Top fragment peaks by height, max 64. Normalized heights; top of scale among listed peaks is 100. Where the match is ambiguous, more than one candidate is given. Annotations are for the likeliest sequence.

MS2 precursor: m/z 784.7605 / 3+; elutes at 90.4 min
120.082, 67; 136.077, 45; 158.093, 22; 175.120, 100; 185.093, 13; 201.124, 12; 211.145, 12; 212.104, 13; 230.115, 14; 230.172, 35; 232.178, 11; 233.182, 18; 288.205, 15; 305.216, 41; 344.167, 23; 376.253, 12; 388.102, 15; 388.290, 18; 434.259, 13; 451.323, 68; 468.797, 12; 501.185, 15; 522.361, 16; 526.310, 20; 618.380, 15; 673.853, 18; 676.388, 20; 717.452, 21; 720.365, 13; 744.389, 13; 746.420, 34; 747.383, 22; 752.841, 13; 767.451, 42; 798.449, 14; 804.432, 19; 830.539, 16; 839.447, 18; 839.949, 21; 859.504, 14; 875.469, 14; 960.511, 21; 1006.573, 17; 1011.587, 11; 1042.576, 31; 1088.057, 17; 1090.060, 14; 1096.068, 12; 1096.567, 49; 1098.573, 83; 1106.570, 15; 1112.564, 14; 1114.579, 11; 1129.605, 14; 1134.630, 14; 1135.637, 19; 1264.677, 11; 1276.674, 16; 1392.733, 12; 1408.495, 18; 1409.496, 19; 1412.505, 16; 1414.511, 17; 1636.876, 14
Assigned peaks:
ion	m/z
y1 +R	175.12
y7	746.42
y8 +L	859.50
y9 +F	1006.57
y10 +Q	1134.63
b1 +[TMTpro]-E	434.26
b3 +LE	676.39
b8++	673.85
b9++ +F	747.38
b11++ +LA	839.45
y1-NH3	158.09
int. AAS-H2O	212.10
int. AAS	230.12
imm(F)	120.08
intact tag	305.22
b11++ M+1	839.95
y10 M+1	1135.64
Hits:
#1 [TMTpro]-ELEREQEQFLAASLQTR, confident
Chemical formula: C95[13C]7H167N27[15N]2O34; Precursor mass error: +8.1 ppm; Explained intensity: 33%; Backbone bonds with an ion: 8 of 16; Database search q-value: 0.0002; Precursor neutral mass: 2351.260 Da

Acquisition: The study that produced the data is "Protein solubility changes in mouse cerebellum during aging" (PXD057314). The biological material was derived from Mus musculus. Sample details: run type: fraction series; material: cerebellum; fraction: 54. Peptides were produced with trypsin as the protease. The mass spectrometer used was Orbitrap Exploris 480, with HCD as the fragmentation method.